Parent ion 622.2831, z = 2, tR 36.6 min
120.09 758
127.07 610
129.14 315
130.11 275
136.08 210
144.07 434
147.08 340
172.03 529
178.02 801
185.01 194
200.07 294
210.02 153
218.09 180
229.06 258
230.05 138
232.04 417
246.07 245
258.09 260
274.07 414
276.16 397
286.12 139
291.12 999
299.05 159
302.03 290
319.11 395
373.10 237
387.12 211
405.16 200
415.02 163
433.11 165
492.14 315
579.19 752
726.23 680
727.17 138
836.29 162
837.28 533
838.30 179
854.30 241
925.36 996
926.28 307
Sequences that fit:
1. [Carbamidomethyl]-NFAQFSSEEK (prob. 0.80)
Observed mass: 1242.552 Da
Fragment matches:
291.12,a2
925.36,y8
120.09,Imm-F
579.19,y5
726.23,y6
172.03,b1
144.07,a1
276.16,y2
319.11,b2
147.08,y1
129.14,y1-H2O
492.14,y4
926.28,y8 isotope
302.03,b2-NH3
258.09,y2-H2O
854.30,y7
373.10,b3-NH3
387.12,y3-H2O
405.16,y3
836.29,y7-H2O
727.17,y6 isotope

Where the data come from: Digestion protease: trypsin. Precursors were fragmented using HCD. Expect fragment mass errors of up to 0.5 m/z.